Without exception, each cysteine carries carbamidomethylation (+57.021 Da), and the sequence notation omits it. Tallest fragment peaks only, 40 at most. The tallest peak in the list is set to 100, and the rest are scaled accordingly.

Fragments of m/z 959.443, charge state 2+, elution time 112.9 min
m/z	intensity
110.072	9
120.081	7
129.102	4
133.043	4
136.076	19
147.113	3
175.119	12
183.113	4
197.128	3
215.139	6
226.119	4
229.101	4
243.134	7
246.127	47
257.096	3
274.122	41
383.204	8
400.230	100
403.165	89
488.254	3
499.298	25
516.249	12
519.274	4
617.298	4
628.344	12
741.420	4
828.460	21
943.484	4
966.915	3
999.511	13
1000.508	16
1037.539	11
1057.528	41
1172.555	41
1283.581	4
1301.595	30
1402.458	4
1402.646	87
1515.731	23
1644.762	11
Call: CLEITEDGGDSIEVPGAR, probability 0.90
Mods: only the fixed ones | Formula: C78H128N22O32S | Theoretical neutral mass: 1916.8786 Da | Backbone bonds with an ion: 14 of 17 | Protein: Serpin B5 (SERPINB5, P36952) | Location: 323-340 | Taxon: Homo sapiens | Precursor neutral mass: 1916.871 Da | Order taken from the database: C1-L2, P15-A17
Fragment assignments:
110.072	9	none
120.081	7	none
129.102	4	none
133.043	4	a1
136.076	19	none
147.113	3	none
175.119	12	y1
183.113	4	none
197.128	3	internal VP
215.139	6	internal IT
226.119	4	internal PGA
229.101	4	none
243.134	7	internal LE
246.127	47	a2
257.096	3	none
274.122	41	b2
383.204	8	y4-NH3
400.230	100	y4
403.165	89	b3
488.254	3	a4
499.298	25	y5
516.249	12	b4
519.274	4	none
617.298	4	b5
628.344	12	y6
741.420	4	y7
828.460	21	y8
943.484	4	y9
966.915	3	none
999.511	13	none
1000.508	16	y10
1037.539	11	none
1057.528	41	y11
1172.555	41	y12
1283.581	4	y13-H2O
1301.595	30	y13
1402.458	4	none
1402.646	87	y14
1515.731	23	y15
1644.762	11	y16

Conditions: The specimen is from Homo sapiens. For these spectra the fragmentation method was HCD.